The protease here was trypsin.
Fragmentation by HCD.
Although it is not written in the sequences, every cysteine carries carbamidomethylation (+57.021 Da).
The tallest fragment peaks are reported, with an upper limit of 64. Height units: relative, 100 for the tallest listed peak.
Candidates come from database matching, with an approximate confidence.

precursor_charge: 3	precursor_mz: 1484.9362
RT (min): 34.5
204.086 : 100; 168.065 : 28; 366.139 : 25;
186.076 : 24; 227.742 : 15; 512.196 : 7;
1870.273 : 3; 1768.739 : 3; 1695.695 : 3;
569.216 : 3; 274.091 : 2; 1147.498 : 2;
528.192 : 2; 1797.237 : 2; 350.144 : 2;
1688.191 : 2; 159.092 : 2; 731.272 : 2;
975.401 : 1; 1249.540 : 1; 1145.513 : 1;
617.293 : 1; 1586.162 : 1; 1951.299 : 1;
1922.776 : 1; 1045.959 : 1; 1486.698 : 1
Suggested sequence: no peptide assigned